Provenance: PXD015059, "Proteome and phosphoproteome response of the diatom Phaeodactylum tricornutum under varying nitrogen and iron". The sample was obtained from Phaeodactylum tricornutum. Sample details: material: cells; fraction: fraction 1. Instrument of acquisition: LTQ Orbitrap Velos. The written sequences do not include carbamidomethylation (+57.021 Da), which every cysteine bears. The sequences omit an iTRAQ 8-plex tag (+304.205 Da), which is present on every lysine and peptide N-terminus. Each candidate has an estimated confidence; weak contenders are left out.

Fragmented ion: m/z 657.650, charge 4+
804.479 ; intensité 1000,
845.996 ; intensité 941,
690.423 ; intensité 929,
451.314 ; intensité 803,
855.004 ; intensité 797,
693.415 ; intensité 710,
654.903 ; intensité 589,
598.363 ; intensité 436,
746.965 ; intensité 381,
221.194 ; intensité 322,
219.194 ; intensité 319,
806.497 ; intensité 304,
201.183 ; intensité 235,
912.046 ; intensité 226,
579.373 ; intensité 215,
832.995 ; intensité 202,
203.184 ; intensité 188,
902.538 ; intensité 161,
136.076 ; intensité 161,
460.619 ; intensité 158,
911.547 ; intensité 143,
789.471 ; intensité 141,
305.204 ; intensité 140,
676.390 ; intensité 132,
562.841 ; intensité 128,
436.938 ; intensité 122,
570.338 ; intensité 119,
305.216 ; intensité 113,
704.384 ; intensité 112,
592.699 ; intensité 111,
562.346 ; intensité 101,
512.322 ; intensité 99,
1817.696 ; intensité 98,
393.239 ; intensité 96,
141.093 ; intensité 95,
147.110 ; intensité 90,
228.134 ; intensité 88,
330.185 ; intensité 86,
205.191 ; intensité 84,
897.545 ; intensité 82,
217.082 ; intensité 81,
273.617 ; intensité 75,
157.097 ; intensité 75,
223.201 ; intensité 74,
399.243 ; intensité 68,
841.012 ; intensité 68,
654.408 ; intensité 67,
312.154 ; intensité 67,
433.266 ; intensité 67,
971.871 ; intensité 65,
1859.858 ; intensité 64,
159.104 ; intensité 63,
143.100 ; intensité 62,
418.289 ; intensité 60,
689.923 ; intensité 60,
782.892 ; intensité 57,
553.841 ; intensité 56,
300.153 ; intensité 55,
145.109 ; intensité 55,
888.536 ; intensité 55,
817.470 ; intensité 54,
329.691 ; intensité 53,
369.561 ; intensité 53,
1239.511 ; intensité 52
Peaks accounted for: 217.082: internal-DT, 228.134: internal-IN, 300.153: internal-AID, 305.216: tag ion, 433.266: b1, 451.314: y1, 512.322: b4++, 553.841: b5-H2O++, 562.346: y2-NH3, 562.841: b5++, 579.373: y2, 598.363: b6++, 654.903: b7++, 676.390: y3-NH3, 690.423: b8++, 693.415: y3, 746.965: b9++, 789.471: y4-NH3, 804.479: b10++, 806.497: y4, 845.996: b11-H2O++, 855.004: b11++, 911.547: b12++, 912.046: b12++ 13C
Peptide candidates:
1. QTGKTAIAIDTIINQK (99%)
Monoisotopic mass: 2626.5786 Da; Bonds covered: 13 of 15; Measured neutral mass: 2626.571 Da